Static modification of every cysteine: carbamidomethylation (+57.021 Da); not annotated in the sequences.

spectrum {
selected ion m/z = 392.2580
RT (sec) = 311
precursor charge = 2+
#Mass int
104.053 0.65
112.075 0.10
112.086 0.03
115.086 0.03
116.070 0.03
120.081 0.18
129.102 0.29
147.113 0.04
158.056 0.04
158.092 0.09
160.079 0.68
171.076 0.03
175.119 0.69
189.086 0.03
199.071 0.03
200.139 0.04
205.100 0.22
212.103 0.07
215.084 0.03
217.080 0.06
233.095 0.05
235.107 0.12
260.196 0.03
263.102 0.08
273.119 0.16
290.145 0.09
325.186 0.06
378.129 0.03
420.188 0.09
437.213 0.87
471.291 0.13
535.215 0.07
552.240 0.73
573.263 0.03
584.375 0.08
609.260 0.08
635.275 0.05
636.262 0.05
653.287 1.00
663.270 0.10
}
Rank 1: AKLPNLK - 90%
Mods: none; Formula: C36H66N10O9; Mass error: +0.0 ppm; Explained intensity: 8%; Stretches of unproven order: A1-K2, P4-N5
Annotation: 129.102 = y1-H2O | 147.113 = y1 | 200.139 = b2 | 260.196 = y2 | 471.291 = y4 | 584.375 = y5

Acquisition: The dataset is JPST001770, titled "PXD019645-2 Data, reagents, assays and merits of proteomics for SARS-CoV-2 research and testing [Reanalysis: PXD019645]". The protease here was trypsin. Which instrument? Orbitrap Fusion Lumos.